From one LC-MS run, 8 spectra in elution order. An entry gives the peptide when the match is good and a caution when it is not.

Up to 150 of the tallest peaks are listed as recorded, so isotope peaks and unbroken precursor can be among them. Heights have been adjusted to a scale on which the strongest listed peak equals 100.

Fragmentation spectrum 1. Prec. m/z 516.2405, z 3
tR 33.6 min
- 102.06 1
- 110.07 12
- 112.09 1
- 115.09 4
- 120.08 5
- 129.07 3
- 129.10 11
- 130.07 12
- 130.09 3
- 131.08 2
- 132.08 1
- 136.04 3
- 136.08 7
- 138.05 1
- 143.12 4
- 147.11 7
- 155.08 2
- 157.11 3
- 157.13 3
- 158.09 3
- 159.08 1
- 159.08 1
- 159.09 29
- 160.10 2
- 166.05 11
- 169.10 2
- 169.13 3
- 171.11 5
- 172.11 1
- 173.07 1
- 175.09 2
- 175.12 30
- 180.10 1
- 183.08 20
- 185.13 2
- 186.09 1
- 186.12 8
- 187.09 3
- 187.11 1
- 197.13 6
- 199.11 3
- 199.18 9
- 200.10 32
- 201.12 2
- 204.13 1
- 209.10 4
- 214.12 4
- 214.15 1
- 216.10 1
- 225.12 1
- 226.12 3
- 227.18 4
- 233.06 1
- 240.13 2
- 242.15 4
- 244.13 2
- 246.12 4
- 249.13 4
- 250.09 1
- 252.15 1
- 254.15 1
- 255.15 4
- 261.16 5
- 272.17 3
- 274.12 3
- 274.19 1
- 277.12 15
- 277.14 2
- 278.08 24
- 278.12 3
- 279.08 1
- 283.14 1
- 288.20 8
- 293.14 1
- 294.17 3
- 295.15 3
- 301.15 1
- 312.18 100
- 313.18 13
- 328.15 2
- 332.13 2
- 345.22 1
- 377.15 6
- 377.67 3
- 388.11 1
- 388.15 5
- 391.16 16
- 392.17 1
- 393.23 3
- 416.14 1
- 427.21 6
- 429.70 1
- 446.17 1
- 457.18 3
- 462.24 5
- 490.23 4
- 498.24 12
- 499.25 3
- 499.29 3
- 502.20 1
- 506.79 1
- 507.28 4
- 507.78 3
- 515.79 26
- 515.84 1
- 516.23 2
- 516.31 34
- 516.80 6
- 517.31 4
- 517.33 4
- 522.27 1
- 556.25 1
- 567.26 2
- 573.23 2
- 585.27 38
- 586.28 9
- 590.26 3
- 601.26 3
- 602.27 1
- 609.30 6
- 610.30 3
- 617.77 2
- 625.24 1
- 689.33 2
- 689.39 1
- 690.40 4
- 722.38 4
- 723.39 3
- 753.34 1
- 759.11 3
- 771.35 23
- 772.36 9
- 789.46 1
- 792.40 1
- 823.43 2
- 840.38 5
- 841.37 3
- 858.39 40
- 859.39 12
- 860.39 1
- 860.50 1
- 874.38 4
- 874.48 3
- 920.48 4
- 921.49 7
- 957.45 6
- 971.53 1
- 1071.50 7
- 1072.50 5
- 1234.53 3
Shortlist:
  AQIM(diox)NVSWSADHR	90%
PTMs: dioxidation on M4 | Molecular formula: C64H99N21O22S | Calculated monoisotopic mass: 1545.6994 Da | Share of listed intensity explained: 63% | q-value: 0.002 | Observed mass: 1545.700 Da
Peak identities: y1 175.12; y2 312.18; y3 427.21; y4 498.24; y5 585.27; y5 2+ 293.14; y6 771.35; y7 858.39; y7 2+ 429.70; y8 957.45; y9 1071.50; y10 1234.53; y10 2+ 617.77; b2 200.10; b5 590.26; b6 689.33; y1-H2O 157.11; y1-NH3 158.09; y2-H2O 294.17; y2-NH3 295.15; y5-H2O 567.26; y6-H2O 753.34; y6-NH3 2+ 377.67; y7-H2O 840.38; y7-NH3 841.37; b2-NH3 183.08; b5-NH3 573.23; a2 172.11; internal SA-CO 131.08; internal SA 159.08; internal VS-H2O 169.10; internal NV-CO 186.12; internal VS 187.11; internal NV 214.12; internal QI-CO 214.15; internal QI 242.15; internal SW-CO 246.12; internal IM(diox)-CO 249.13; internal M(diox)N-CO 250.09; internal SW 274.12; internal IM(diox) 277.12; internal M(diox)N 278.08; internal NVS-H2O 283.14; internal NVS 301.15; internal M(diox)NV 377.15; internal IM(diox)N 391.16; internal IM(diox)NV 490.23; immonium H 110.07; immonium R-NH3 112.09; immonium W 159.09; immonium W iso1 160.10; internal IM(diox) iso1 278.12; internal M(diox)N iso1 279.08; y2 iso1 313.18; internal IM(diox)N iso1 392.17; y4 iso1 499.25; y5 iso1 586.28; y6 iso1 772.36; y7 iso1 859.39; y7 iso2 860.39; y9 iso1 1072.50

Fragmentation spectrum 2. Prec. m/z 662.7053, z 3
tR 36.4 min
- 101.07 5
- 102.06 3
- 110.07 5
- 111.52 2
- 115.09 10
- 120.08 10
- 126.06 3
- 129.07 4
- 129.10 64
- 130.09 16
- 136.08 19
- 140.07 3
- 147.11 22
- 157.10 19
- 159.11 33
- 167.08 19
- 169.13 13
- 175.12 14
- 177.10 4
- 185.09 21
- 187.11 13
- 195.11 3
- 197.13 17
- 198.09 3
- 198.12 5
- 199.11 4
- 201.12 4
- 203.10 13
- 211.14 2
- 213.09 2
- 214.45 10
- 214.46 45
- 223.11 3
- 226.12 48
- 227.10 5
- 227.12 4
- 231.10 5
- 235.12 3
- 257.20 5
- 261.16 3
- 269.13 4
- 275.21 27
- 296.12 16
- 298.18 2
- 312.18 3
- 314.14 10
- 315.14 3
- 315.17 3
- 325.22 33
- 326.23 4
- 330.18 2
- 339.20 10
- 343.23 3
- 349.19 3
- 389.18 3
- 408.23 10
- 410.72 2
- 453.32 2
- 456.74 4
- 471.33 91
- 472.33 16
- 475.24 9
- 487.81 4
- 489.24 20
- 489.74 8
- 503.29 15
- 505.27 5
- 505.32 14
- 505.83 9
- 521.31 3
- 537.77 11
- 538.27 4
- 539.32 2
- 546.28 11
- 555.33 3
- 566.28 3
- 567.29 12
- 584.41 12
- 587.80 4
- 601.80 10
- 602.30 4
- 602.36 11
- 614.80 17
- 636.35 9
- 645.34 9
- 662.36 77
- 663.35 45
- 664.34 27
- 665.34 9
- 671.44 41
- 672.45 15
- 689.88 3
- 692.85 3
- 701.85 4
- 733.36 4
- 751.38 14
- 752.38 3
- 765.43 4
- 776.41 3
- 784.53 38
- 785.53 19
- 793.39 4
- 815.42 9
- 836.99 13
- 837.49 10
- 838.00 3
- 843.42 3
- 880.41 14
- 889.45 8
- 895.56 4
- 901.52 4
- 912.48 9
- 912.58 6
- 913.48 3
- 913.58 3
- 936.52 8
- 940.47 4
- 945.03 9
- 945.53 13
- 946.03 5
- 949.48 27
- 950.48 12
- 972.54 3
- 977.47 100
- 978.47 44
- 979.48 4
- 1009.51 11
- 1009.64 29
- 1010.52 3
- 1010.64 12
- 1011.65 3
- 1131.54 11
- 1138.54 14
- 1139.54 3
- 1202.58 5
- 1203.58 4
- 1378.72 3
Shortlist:
  PSEPRPSPEPQISIPVKK	99%
PTMs: none | Molecular formula: C89H148N24O27 | Calculated monoisotopic mass: 1985.0946 Da | Share of listed intensity explained: 66% | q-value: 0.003 | Observed mass: 1985.094 Da
Peak identities: y1 147.11; y2 275.21; y4 471.33; y5 584.41; y6 671.44; y7 784.53; y8 912.58; y9 1009.64; y9 2+ 505.32; y15 2+ 836.99; y16 2+ 901.52; y17 2+ 945.03; b2 185.09; b3 314.14; b5 567.29; b6 664.34; b7 751.38; b9 977.47; b9 2+ 489.24; b10 2+ 537.77; b11 1202.58; b11 2+ 601.80; b13 2+ 701.85; y1-H2O 129.10; y1-NH3 130.09; y2-H2O 257.20; y4-H2O 453.32; y8-NH3 895.56; y17-NH3 2+ 936.52; b2-H2O 167.08; b3-H2O 296.12; b7-H2O 733.36; b13-H2O 2+ 692.85; a2 157.10; a6 636.35; a9 949.48; internal PV-CO 169.13; internal PV 197.13; internal PQ-CO 198.12; internal EP-CO 199.11; internal IS 201.12; internal IP 211.14; internal PQ 226.12; internal EP 227.10; internal SIP 298.18; internal PVK 325.22; internal PQI 339.20; internal PQISI 539.32; immonium Q 101.07; immonium E 102.06; internal PQ iso1 227.12; b3 iso1 315.14; internal PVK iso1 326.23; y4 iso1 472.33; b9 2+ iso1 489.74; y9 2+ iso1 505.83; b10 2+ iso1 538.27; b11 2+ iso1 602.30; b6 iso1 665.34; y6 iso1 672.45; b7 iso1 752.38; y7 iso1 785.53; y15 2+ iso1 837.49; y15 2+ iso2 838.00; y8 iso1 913.58; y17 2+ iso1 945.53; y17 2+ iso2 946.03; a9 iso1 950.48; b9 iso1 978.47; b9 iso2 979.48; y9 iso1 1010.64; y9 iso2 1011.65; b11 iso1 1203.58

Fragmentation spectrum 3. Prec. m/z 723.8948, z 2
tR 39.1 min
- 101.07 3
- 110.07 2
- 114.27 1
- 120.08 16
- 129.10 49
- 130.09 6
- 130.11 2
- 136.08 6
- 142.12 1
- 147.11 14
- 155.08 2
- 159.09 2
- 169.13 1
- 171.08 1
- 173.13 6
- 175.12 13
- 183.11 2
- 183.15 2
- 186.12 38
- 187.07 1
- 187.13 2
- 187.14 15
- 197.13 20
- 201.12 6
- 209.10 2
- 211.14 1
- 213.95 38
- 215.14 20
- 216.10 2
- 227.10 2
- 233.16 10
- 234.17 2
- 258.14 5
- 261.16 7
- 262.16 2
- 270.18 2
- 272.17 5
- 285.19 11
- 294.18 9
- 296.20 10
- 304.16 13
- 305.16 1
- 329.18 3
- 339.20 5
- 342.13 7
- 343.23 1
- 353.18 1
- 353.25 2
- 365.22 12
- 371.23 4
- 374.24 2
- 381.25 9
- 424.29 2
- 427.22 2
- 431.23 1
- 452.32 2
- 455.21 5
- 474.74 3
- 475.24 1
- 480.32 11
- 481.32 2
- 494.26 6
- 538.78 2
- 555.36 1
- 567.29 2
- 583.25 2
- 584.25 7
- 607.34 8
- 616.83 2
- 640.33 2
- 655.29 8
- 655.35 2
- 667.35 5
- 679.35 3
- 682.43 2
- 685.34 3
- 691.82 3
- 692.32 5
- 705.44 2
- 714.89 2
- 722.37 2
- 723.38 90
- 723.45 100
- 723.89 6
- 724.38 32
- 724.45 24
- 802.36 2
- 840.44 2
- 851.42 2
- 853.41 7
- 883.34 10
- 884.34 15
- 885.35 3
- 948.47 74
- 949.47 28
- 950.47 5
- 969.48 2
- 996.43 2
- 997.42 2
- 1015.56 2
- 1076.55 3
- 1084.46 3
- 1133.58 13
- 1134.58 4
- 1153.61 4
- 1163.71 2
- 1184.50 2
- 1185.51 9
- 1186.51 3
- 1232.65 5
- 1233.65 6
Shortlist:
  ITVGKPEDIEAFK	99%
PTMs: none | Molecular formula: C66H107N15O21 | Calculated monoisotopic mass: 1445.7766 Da | Share of listed intensity explained: 42% | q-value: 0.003 | Observed mass: 1445.775 Da | Termini: one end was not made by the enzyme
Peak identities: y1 147.11; y2 294.18; y3 365.22; y4 494.26; y5 607.34; y7 851.42; y8 948.47; y8 2+ 474.74; y9 1076.55; y9 2+ 538.78; y10 1133.58; y10 2+ 567.29; y11 1232.65; y11 2+ 616.83; y12 2+ 667.35; b2 215.14; b4 371.23; b8 840.44; b11 1153.61; y1-H2O 129.10; y1-NH3 130.09; b2-H2O 197.13; b3-H2O 296.20; a2 187.14; a4 343.23; p-H2O 2+ 714.89; p 2+ 723.89; internal TVG 258.14; internal VGK 285.19; internal PED 342.13; internal PEDI 455.21; internal PEDIE 584.25; internal PEDIEA 655.29; immonium F 120.08; y1-H2O iso1 130.11; y8 2+ iso1 475.24; y8 iso1 949.47; y8 iso2 950.47; y10 iso1 1134.58; y11 iso1 1233.65

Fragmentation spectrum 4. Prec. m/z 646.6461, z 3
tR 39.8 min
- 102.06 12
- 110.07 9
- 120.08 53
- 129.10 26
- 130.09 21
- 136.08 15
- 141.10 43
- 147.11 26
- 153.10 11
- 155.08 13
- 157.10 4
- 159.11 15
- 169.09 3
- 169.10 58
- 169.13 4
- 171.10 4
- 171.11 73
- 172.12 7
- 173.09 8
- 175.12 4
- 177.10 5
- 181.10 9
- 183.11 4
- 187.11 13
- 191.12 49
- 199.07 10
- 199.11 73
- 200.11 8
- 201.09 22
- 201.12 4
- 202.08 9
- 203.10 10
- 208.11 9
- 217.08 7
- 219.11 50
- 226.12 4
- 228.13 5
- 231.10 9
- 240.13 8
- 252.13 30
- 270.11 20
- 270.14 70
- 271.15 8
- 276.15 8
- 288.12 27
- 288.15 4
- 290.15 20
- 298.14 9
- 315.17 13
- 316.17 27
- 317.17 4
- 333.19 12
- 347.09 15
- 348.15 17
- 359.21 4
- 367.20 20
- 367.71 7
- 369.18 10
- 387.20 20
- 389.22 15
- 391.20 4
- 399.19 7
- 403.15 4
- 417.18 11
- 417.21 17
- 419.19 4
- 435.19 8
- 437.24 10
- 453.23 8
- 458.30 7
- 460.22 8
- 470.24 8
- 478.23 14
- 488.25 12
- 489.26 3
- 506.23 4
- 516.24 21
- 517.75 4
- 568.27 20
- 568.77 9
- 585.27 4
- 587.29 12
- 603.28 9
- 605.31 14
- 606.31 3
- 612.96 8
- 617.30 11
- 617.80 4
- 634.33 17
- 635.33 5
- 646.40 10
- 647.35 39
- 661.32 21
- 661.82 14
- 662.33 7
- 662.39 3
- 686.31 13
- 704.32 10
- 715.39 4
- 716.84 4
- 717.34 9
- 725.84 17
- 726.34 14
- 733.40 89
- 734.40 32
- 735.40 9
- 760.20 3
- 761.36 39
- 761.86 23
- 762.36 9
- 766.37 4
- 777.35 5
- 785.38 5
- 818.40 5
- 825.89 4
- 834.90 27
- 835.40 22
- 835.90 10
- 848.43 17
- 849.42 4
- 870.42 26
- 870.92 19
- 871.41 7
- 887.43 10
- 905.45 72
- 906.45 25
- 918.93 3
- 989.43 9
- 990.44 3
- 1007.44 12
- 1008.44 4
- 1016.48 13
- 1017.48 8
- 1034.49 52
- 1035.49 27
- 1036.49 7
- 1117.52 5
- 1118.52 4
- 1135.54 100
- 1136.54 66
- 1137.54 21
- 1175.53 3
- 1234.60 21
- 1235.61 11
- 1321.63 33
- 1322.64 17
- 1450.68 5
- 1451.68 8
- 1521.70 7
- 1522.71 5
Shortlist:
  TPAFAESVTEGDVRW(ox)EK	90%
PTMs: oxidation on W15 | Molecular formula: C85H128N22O30 | Calculated monoisotopic mass: 1936.9167 Da | Share of listed intensity explained: 85% | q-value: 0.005 | Observed mass: 1936.916 Da
Peak identities: y1 147.11; y2 276.15; y3 478.23; y4 634.33; y5 733.40; y5 2+ 367.20; y6 848.43; y7 905.45; y7 2+ 453.23; y8 1034.49; y8 2+ 517.75; y9 1135.54; y9 2+ 568.27; y10 1234.60; y11 1321.63; y11 2+ 661.32; y12 1450.68; y12 2+ 725.84; y13 1521.70; y13 2+ 761.36; y14 2+ 834.90; y15 2+ 870.42; y16 2+ 918.93; y16 3+ 612.96; b2 199.11; b3 270.14; b4 417.21; b5 488.25; b6 617.30; b7 704.32; y1-H2O 129.10; y1-NH3 130.09; y3-H2O 460.22; y5-H2O 715.39; y7-H2O 887.43; y8-H2O 1016.48; y9-H2O 1117.52; y12-H2O 2+ 716.84; y14-H2O 2+ 825.89; b2-H2O 181.10; b3-H2O 252.13; b5-H2O 470.24; b7-H2O 686.31; b8-H2O 785.38; a2 171.11; a4 389.22; internal PA-CO 141.10; internal SV-CO 159.11; internal PA 169.10; internal AE-CO 173.09; internal VT-H2O 183.11; internal SV 187.11; internal AF-CO 191.12; internal ES-H2O 199.07; internal AE 201.09; internal VT 201.12; internal TE-CO 203.10; internal ES 217.08; internal AF 219.11; internal TE 231.10; internal AES-H2O 270.11; internal AES 288.12; internal SVT 288.15; internal AFA 290.15; internal PAF 316.17; internal FAE 348.15; internal PAFA 387.20; internal TEGD 403.15; internal AFAE 419.19; internal FAES 435.19; internal PAFAE 516.24; internal VRW(ox)E 587.29; internal PAFAES 603.28; immonium E 102.06; immonium F 120.08; a2 iso1 172.12; b2 iso1 200.11; b3 iso1 271.15; internal PAF iso1 317.17; y5 2+ iso1 367.71; y9 2+ iso1 568.77; y4 iso1 635.33; y11 2+ iso1 661.82; y11 2+ iso2 662.33; y12 2+ iso1 726.34; y5 iso1 734.40; y5 iso2 735.40; y13 2+ iso1 761.86; y13 2+ iso2 762.36; y14 2+ iso1 835.40; y14 2+ iso2 835.90; y6 iso1 849.42; y15 2+ iso1 870.92; y15 2+ iso2 871.41; y7 iso1 906.45; y8-H2O iso1 1017.48; y8 iso1 1035.49; y8 iso2 1036.49; y9-H2O iso1 1118.52; y9 iso1 1136.54; y9 iso2 1137.54; y10 iso1 1235.61; y11 iso1 1322.64; y13 iso1 1522.71

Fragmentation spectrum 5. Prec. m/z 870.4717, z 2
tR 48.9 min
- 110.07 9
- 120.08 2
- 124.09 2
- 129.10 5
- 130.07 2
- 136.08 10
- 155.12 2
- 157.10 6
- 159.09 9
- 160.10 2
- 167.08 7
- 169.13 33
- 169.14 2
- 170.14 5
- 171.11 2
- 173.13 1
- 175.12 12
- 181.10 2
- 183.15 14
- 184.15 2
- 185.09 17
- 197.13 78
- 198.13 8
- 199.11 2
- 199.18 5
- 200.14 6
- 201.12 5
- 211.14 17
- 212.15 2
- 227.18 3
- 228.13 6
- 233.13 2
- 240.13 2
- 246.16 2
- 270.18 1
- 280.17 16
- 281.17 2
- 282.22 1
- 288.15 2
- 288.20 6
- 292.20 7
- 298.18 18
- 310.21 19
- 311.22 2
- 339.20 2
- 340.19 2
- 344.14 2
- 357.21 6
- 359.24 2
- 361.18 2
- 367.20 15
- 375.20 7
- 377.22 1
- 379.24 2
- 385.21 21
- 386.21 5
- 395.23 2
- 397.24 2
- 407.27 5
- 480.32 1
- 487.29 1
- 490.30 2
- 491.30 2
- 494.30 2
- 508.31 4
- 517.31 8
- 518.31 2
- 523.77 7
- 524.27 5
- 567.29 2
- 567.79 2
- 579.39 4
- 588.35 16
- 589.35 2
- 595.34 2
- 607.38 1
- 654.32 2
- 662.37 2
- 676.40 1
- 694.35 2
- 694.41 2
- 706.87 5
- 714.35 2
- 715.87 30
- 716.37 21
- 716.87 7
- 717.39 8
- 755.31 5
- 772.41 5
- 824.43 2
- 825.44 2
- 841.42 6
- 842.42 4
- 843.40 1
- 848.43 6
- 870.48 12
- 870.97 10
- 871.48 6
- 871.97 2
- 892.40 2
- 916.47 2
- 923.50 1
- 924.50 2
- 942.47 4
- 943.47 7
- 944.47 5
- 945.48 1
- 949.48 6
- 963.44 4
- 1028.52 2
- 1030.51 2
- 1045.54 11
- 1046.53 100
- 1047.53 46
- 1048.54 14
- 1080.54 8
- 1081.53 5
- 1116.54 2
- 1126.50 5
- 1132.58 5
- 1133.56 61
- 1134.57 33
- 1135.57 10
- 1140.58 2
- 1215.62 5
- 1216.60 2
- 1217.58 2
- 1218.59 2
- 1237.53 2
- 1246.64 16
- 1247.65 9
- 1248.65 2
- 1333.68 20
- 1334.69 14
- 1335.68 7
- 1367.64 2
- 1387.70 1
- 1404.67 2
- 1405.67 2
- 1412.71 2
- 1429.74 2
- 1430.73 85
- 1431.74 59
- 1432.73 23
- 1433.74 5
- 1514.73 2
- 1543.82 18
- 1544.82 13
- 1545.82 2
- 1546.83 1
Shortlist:
  VPLPSLSPTMQ(deam)AGTIAR	99%
PTMs: deamidation on Q11 | Molecular formula: C76H130N20O24S | Calculated monoisotopic mass: 1738.9288 Da | Share of listed intensity explained: 79% | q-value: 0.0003 | Observed mass: 1738.929 Da
Peak identities: y1 175.12; y2 246.16; y3 359.24; y5 517.31; y6 588.35; y7 717.39; y8 848.43; y9 949.48; y10 1046.53; y10 2+ 523.77; y11 1133.56; y11 2+ 567.29; y12 1246.64; y13 1333.68; y14 1430.73; y14 2+ 715.87; y15 1543.82; y15 2+ 772.41; b2 197.13; b3 310.21; b4 407.27; b5 494.30; b6 607.38; b7 694.41; y10-H2O 1028.52; y11-NH3 1116.54; y14-H2O 1412.71; y14-H2O 2+ 706.87; b3-H2O 292.20; b7-H2O 676.40; a2 169.13; a3 282.22; a6 579.39; internal PS-CO 157.10; internal PS-H2O 167.08; internal PT-CO 171.11; internal SL-CO 173.13; internal PT-H2O 181.10; internal PL-CO 183.15; internal PS 185.09; internal PT 199.11; internal SL 201.12; internal PL 211.14; internal LPS-H2O 280.17; internal SLS 288.15; internal LPS 298.18; internal PSLS 385.21; internal PLPS 395.23; internal PLPSL 508.31; internal PLPSLS 595.34; a2 iso1 170.14; internal PL-CO iso1 184.15; b2 iso1 198.13; internal PL iso1 212.15; internal LPS-H2O iso1 281.17; b3 iso1 311.22; internal PSLS iso1 386.21; y5 iso1 518.31; y10 2+ iso1 524.27; y11 2+ iso1 567.79; y6 iso1 589.35; y14 2+ iso1 716.37; y14 2+ iso2 716.87; y10 iso1 1047.53; y10 iso2 1048.54; y11 iso1 1134.57; y11 iso2 1135.57; y12 iso1 1247.65; y12 iso2 1248.65; y13 iso1 1334.69; y13 iso2 1335.68; y14 iso1 1431.74; y14 iso2 1432.73; y14 iso3 1433.74; y15 iso1 1544.82; y15 iso2 1545.82

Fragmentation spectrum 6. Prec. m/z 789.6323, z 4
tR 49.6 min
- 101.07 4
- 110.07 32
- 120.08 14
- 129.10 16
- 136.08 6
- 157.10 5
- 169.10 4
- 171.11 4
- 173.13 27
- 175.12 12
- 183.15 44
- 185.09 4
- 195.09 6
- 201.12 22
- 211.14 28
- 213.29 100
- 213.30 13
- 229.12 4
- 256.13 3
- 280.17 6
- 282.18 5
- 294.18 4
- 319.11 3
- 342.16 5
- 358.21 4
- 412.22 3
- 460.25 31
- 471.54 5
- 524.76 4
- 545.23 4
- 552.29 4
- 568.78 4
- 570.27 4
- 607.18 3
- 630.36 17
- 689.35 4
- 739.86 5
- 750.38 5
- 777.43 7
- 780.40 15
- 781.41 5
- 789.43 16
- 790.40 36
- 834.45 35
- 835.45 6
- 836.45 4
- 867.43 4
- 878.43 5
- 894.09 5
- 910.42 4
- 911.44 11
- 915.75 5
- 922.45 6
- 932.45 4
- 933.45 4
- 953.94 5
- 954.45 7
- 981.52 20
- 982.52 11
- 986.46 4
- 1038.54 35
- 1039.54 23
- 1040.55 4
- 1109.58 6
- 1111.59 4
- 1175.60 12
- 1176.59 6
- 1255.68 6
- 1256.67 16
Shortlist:
  ISPLFGHLDMHSGAQSGPM(ox)HGFGFGLPTSR at M+1	80%
  other	20%
Observed mass: 3154.500 Da (M+1 peak)
Peak identities: y1 175.12; y4 460.25; y6 630.36; y7 777.43; y8 834.45; y9 981.52; y10 1038.54; y11 1175.60; y18 2+ 910.42; y19 2+ 953.94; b2 201.12; y18-CH4SO 2+ 878.43; b3-H2O 280.17; a2 173.13; internal SP-CO 157.10; internal GL 171.11; internal PL-CO 183.15; internal SP 185.09; internal GH 195.09; internal PL 211.14; internal LD 229.12; internal FGH 342.16; internal PLF 358.21; internal PLFGH 552.29; immonium Q 101.07; immonium H 110.07; immonium F 120.08; y8 iso1 835.45; y8 iso2 836.45; y19 2+ iso1 954.45; y9 iso1 982.52; y10 iso1 1039.54; y10 iso2 1040.55

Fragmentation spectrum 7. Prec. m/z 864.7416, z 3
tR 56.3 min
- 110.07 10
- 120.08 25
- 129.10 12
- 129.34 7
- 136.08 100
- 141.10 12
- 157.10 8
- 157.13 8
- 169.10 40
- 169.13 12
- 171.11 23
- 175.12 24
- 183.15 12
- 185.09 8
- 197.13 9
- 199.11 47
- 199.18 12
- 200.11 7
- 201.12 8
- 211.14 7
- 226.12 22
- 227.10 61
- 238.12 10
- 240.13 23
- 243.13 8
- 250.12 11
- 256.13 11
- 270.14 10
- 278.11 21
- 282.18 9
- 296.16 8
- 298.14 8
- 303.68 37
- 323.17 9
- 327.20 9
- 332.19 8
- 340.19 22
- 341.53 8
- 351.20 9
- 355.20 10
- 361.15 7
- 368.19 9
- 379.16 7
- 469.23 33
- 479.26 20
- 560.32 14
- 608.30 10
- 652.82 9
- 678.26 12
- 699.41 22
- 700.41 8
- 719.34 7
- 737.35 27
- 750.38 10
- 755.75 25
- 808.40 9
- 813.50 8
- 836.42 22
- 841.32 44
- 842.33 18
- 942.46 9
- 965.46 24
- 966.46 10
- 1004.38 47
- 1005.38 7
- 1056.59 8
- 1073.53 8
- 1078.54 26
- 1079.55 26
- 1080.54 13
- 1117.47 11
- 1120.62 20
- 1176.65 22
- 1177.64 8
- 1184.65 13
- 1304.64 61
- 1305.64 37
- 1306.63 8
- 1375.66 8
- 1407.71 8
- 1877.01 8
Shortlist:
  M(ox)LC(cam)EQYYLVAPELEVEEFNAK at M+1	99%
PTMs: oxidation on M1 and carbamidomethylation on C3 | Molecular formula: C116H175N25O38S2 | Calculated monoisotopic mass: 2590.1971 Da | Share of listed intensity explained: 49% | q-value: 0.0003 | Observed mass: 2591.203 Da (M+1 peak)
Peak identities: y3 332.19; y4 479.26; y4 2+ 240.13; y5 608.30; y6 737.35; y7 836.42; y8 965.46; y9 1078.54; y11 1304.64; y11 2+ 652.82; b5 678.26; b6 841.32; b7 1004.38; b8 1117.47; y1-H2O 129.10; y2-NH3 201.12; y6-H2O 719.34; b2-CH4SO 197.13; internal APE 298.14; internal PEL 340.19; internal PELE 469.23; immonium F 120.08; immonium Y 136.08; b6 iso1 842.33; y8 iso1 966.46; b7 iso1 1005.38; y9 iso1 1079.55; y9 iso2 1080.54; y11 iso1 1305.64; y11 iso2 1306.63

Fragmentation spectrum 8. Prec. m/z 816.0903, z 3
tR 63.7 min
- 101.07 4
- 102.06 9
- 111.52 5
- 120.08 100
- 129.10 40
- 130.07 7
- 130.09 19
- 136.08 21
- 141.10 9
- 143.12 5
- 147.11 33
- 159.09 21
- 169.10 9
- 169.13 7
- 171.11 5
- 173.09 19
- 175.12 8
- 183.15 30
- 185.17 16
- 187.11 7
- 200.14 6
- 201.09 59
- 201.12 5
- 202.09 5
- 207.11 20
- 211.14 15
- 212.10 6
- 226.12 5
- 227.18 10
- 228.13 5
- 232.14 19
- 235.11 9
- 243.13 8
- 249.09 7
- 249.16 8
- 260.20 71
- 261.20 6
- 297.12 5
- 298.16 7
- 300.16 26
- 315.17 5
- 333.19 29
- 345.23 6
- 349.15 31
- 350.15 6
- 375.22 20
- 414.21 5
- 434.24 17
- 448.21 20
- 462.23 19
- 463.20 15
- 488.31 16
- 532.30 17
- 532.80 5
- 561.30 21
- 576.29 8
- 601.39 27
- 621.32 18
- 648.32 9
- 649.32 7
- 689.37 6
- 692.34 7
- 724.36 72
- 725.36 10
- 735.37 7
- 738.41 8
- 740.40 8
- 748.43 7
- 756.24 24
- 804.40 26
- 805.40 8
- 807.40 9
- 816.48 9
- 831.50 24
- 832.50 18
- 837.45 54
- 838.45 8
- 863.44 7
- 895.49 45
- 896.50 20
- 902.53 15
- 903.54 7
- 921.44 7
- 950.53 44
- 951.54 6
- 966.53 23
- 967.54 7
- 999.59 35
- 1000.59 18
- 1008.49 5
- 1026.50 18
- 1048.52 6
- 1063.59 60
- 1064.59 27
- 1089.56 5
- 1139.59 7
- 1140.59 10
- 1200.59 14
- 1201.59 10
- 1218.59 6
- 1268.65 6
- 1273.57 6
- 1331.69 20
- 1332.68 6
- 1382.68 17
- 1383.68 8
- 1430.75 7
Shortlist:
  FSNLWKSYLENPAFM(ox)LLDLK at M+1	99%
PTMs: oxidation on M15 | Molecular formula: C116H173N25O31S | Calculated monoisotopic mass: 2444.2450 Da | Share of listed intensity explained: 58% | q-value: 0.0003 | Observed mass: 2445.249 Da (M+1 peak)
Peak identities: y1 147.11; y2 260.20; y3 375.22; y4 488.31; y5 601.39; y6 748.43; y7 895.49; y8 966.53; y9 1063.59; y9 2+ 532.30; b2 235.11; b3 349.15; b4 462.23; b5 648.32; b7 863.44; b8 1026.50; b9 1139.59; b11 1382.68; y1-H2O 129.10; y1-NH3 130.09; y7-CH4SO 831.50; y8-CH4SO 902.53; y9-CH4SO 999.59; y19-H2O 2+ 1140.59; b8-H2O 1008.49; b9-H2O 2+ 561.30; a2 207.11; a4 434.24; internal PA-CO 141.10; internal PA 169.10; internal NL-CO 200.14; internal NP 212.10; internal LL 227.18; internal NL 228.13; internal LE 243.13; internal SNL 315.17; internal NLW 414.21; internal PAFM(ox) 463.20; internal PAFM(ox)L 576.29; internal PAFM(ox)LL 689.37; immonium E 102.06; immonium F 120.08; immonium Y 136.08; immonium W 159.09; y2 iso1 261.20; b3 iso1 350.15; y9 2+ iso1 532.80; b5 iso1 649.32; y7-CH4SO iso1 832.50; y7 iso1 896.50; y8-CH4SO iso1 903.54; y8 iso1 967.54; y9-CH4SO iso1 1000.59; y9 iso1 1064.59; b11 iso1 1383.68

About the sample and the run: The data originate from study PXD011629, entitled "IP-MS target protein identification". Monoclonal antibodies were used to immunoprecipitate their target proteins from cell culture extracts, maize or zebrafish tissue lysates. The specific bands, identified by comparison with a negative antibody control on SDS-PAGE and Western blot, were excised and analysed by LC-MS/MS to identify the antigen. Recorded for this sample: material: SDS-PAGE gel band of immunoprecipitate; treatment: immunoprecipitation with monoclonal antibody; extract: antibody pull-down, in-gel digest. The enzyme used for digestion was trypsin. Fragmentation | HCD.